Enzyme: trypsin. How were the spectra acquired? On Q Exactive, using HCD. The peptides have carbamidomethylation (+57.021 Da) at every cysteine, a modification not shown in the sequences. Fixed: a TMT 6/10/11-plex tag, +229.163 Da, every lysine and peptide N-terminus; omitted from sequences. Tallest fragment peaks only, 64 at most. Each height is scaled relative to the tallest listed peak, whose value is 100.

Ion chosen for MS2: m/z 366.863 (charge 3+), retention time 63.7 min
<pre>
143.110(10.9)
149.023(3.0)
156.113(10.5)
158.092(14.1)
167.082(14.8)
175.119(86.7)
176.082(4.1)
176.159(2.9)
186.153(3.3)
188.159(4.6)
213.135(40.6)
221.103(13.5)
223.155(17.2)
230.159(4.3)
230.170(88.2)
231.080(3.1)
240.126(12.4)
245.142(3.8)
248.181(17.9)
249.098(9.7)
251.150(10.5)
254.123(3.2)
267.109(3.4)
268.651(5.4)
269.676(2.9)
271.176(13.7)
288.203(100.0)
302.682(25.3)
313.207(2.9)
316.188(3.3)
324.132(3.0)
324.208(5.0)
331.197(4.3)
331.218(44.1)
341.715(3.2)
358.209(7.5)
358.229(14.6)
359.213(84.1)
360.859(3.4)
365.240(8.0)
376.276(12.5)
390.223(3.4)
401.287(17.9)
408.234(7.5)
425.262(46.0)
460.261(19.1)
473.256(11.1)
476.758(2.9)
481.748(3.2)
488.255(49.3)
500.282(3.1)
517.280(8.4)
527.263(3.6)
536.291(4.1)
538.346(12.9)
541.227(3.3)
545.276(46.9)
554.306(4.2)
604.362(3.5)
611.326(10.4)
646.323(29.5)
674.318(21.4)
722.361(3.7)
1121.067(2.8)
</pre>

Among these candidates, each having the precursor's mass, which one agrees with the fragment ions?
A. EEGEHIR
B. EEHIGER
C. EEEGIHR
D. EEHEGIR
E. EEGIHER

(A)

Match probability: 0.99
Peak identities:
| m/z | ion |
|---|---|
| 158.09 | y1-NH3 |
| 175.12 | y1 |
| 213.14 | y3++ |
| 223.16 | internal HI-CO |
| 230.17 | intact tag |
| 249.10 | internal EH-H2O |
| 251.15 | internal HI |
| 267.11 | internal EH |
| 268.65 | y4-H2O++ |
| 271.18 | y2-NH3 |
| 288.20 | y2 |
| 324.13 | internal GEH |
| 331.22 | a1 |
| 359.21 | b1 |
| 360.86 | precursor-H2O+++ |
| 408.23 | y3-NH3 |
| 425.26 | y3 |
| 460.26 | a2 |
| 488.26 | b2 |
| 517.28 | a3 |
| 527.26 | b3-H2O |
| 536.29 | y4-H2O |
| 545.28 | b3 |
| 554.31 | y4 |
| 611.33 | y5 |
| 646.32 | a4 |
| 674.32 | b4 |
| 722.36 | y6-H2O |